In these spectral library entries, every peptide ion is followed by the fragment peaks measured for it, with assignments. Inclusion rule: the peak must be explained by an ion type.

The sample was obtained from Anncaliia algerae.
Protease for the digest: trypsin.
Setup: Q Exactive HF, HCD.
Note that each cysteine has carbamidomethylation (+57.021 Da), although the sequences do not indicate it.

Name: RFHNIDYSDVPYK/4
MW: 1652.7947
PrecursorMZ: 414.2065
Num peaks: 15
110.07 9 immonium H
120.08 18 immonium F
129.10 33 y1-H2O
130.09 14 y1-NH3
136.08 100 immonium Y
147.11 26 y1
204.12 6 y3^2+
223.11 9 YS-CO internal
251.10 7 YS internal
278.14 8 b4^2+
310.18 10 y2
392.20 22 b6^2+
407.23 13 y3
441.24 7 b3
783.39 8 b6
Chance of being right: 0.99

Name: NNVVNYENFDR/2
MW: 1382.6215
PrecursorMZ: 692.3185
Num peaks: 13
120.08 11 immonium F
136.08 19 immonium Y
158.09 9 y1-NH3
175.12 32 y1
212.07 25 b2-NH3
229.09 100 b2
311.14 16 b3-NH3
328.16 44 b3
551.25 15 y4
680.29 20 y5
957.41 44 y7
1056.47 49 y8
1155.54 19 y9
Chance of being right: 0.99